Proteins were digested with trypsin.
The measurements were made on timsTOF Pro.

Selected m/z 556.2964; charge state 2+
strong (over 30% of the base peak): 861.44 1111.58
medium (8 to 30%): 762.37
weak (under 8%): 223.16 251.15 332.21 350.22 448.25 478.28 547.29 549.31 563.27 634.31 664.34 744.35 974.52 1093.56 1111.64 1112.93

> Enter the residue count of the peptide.
10 residues.

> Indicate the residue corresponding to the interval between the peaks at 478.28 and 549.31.
The two peaks differ by 71.03; this matches alanine (A), residue mass 71.04.

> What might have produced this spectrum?
HIVQADATTR, 99%

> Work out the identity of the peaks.
- y4, 448.25
- y5, 563.27
- y6, 634.31
- y7, 762.37
- y8, 861.44
- y9, 974.52
- b2, 251.15
- b3, 350.22
- b4, 478.28
- b5, 549.31
- b6, 664.34
- y7-H2O, 744.35
- b3-H2O, 332.21
- a2, 223.16
- p-H2O++, 547.29
- p, 1111.58

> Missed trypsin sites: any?
The peptide contains none.

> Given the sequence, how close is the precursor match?
We calculate m/z 556.2964, so the error is +0.1 ppm.